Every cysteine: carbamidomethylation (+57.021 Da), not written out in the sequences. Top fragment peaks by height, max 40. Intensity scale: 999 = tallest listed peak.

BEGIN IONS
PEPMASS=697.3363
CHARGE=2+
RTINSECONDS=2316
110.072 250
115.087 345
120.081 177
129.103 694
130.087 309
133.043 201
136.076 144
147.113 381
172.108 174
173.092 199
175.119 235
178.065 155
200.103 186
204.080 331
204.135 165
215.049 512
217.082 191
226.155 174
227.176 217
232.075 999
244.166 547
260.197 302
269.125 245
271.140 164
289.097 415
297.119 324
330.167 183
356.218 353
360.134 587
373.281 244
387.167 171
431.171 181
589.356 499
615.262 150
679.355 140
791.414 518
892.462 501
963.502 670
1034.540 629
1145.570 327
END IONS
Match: ACQAATSDSELLK
Confidence: 99%
Modifications: only the fixed ones; Monoisotopic mass: 1392.6555 Da; Intensity explained: 72%; Backbone bonds with an ion: 9 of 12; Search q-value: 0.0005; Species: Mus musculus; Neutral mass: 1392.658 Da; Order not fixed by the main ion series: A1-C2, S7-D8, S9-E10
Matched peaks: 129.103 = y1-H2O; 130.087 = y1-NH3; 133.043 = imm C(cam); 147.113 = y1; 172.108 = QA-CO internal; 173.092 = AT internal; 200.103 = QA internal; 204.080 = a2; 217.082 = SE internal; 227.176 = LL internal; 232.075 = b2; 260.197 = y2; 271.140 = QAA internal; 289.097 = CQ internal; 330.167 = SEL internal; 356.218 = ELL internal; 360.134 = b3; 373.281 = y3; 431.171 = b4; 589.356 = y5; 791.414 = y7; 892.462 = y8; 963.502 = y9; 1034.540 = y10; 1145.570 = y11-NH3

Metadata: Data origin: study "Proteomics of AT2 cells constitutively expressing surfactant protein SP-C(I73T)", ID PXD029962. Organism of origin: Mus musculus. Recorded for this sample: strain: C57BL/6J; material: isolated lung alveolar type 2 cells; genotype: Sftpc I73T knock-in (I73T/CreERT). Protease for the digest: trypsin. Data were collected with HCD fragmentation on Q Exactive HF.